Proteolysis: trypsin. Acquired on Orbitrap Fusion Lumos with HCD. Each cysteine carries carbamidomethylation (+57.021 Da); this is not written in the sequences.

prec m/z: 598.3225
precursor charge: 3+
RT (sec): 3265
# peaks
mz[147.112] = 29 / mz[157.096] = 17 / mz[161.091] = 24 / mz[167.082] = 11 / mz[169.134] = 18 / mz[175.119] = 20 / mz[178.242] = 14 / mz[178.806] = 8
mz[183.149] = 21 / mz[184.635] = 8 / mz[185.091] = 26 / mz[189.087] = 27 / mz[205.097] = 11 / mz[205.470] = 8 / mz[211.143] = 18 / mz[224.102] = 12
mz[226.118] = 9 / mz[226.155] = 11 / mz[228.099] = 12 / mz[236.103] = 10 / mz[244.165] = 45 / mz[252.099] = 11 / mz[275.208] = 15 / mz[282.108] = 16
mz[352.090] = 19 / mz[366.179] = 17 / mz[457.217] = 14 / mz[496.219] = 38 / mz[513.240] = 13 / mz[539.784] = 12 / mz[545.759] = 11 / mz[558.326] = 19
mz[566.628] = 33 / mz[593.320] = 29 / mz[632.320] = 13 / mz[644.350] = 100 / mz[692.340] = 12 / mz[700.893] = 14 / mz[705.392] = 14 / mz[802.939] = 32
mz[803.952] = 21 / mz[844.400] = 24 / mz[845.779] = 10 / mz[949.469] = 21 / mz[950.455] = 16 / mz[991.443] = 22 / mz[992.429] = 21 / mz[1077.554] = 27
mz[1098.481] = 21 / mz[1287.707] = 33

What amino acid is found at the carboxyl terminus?
K, that is, lysine.

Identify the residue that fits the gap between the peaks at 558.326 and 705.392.
Observed difference: 147.066. Matching residue: phenylalanine (F). Residue mass: 147.068.

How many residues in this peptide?
Residues: 16.

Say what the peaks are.
147.112 y1, 161.091 a2, 189.087 b2, 228.099 b3-H2O, 275.208 y2, 558.326 y5, 644.350 y11^2+, 700.893 y12^2+, 705.392 y6, 802.939 y14^2+, 949.469 y8, 1077.554 y9

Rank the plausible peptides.
STGFIPIKEDFGPEKK, 0.99

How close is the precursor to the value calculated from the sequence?
Error +2.8 ppm vs. calculated m/z 598.3208.